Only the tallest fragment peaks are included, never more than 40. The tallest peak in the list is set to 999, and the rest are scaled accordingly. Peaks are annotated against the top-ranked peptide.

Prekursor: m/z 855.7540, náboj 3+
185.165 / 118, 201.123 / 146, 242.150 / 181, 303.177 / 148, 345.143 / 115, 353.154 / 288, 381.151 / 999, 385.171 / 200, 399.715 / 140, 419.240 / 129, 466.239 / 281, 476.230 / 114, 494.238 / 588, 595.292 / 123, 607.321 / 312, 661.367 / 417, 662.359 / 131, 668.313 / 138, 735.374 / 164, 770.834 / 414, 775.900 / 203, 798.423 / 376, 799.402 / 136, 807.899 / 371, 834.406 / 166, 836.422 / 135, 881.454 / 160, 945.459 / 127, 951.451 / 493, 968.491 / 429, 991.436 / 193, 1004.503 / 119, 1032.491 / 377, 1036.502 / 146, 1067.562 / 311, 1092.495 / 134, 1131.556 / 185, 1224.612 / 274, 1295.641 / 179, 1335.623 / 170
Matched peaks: 201.123 [internal SI] | 242.150 [internal IQ] | 303.177 [y3] | 345.143 [internal QTD] | 353.154 [a4] | 381.151 [b4] | 385.171 [internal PSAE] | 399.715 [y8²⁺] | 466.239 [a5] | 476.230 [b9²⁺] | 494.238 [b5] | 607.321 [b6] | 661.367 [y7] | 668.313 [b13²⁺] | 735.374 [b7] | 775.900 [y16-CH4SO²⁺] | 798.423 [y8] | 807.899 [y16²⁺] | 836.422 [b8] | 881.454 [y9-CH4SO] | 945.459 [y9] | 951.451 [b9] | 968.491 [y10-CH4SO] | 1004.503 [y20-CH4SO²⁺] | 1032.491 [y10] | 1036.502 [y20²⁺] | 1067.562 [y11-CH4SO] | 1131.556 [y11] | 1335.623 [b13]
Possible sequences: {"DGAHIIQTDPSAEVVSM(+15.99)HGTSIGAR": "99%"}
Formula: C106H173N33O39S; Mass error: +4.4 ppm; Taxon: Caenorhabditis elegans; Precursor neutral mass: 2564.240 Da

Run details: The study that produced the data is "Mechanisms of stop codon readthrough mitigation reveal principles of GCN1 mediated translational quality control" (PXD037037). The study's record names Caenorhabditis elegans and Homo sapiens. Enzyme used for proteolysis: trypsin. Note that the data were acquired on Q Exactive HF with HCD fragmentation.